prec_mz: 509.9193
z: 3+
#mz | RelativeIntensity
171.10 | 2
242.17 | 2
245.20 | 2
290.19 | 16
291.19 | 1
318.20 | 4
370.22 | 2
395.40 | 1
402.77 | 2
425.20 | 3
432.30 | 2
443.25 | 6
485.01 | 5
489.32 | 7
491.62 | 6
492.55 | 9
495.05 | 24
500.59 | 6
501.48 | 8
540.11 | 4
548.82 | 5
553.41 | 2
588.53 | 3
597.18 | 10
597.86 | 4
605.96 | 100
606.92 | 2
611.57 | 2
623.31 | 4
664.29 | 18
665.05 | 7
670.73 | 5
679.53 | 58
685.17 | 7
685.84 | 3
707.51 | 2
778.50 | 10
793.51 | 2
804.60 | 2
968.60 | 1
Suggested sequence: (cam)-LFNQNDSVKYDK
Est. probability: 85%
Calculated mass: 1526.7365 Da | Protein match: 5-methyltetrahydropteroyltriglutamate--homocysteine methyltransferase (metE, A6QE38) | Position in protein: 357-368 | Order not fixed by the main ion series: N5-D6, S7-V8, Y10-K12
Fragment matches: b1 = 171.10, a2 = 290.19, b2 = 318.20, y6²⁺ = 370.22, y3 = 425.20, b3 = 432.30, y8²⁺ = 485.01, y9²⁺ = 548.82, y4 = 553.41, y10-H2O²⁺ or y10-NH3²⁺ = 597.18, y10²⁺ = 605.96, y11²⁺ = 679.53

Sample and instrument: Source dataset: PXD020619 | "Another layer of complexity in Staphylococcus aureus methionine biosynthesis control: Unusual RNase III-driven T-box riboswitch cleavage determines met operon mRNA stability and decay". Species: Staphylococcus aureus subsp. aureus str. Newman. Sample details: strain: Newman; material: cells; medium: chemically defined medium without methionine; treatment: methionine addition after methionine deprivation; dose: 10 mM methionine. Proteolysis: trypsin. Fragment masses are of low resolution, good to about 0.5 m/z.